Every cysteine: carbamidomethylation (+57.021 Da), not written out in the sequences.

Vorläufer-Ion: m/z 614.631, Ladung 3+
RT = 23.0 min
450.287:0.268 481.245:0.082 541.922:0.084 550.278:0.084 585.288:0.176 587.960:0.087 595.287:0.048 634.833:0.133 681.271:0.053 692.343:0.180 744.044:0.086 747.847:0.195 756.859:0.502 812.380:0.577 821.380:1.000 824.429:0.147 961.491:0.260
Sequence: SLEEDVAHHTTGDFRK (almost certain, 99%)
Calculated mass: 1840.8704 Da
Bond coverage: 8 of 15
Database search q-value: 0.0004
From protein: Annexin D1 (ANN1, Q9SYT0)
Protein's organism: Arabidopsis thaliana
Neutral mass: 1840.871 Da
Order not fixed by the main ion series: S1-L2, A7-H8, T10-D13, F14-K16
Assigned peaks:
- y3, 450.287
- y7, 824.429
- y8, 961.491
- y8++, 481.245
- y10++, 585.288
- y11++, 634.833
- y12++, 692.343
- y13++, 756.859
- y14++, 821.380
- y13-H2O++, 747.847
- y14-H2O++, 812.380

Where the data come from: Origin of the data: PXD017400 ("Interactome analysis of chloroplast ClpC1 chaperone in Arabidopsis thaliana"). Taxonomy: Arabidopsis thaliana. Experimental condition: material: rosette leaf, StrepTactin affinity eluate. Cleaved with trypsin. The mass spectrometer used for acquisition was Q Exactive.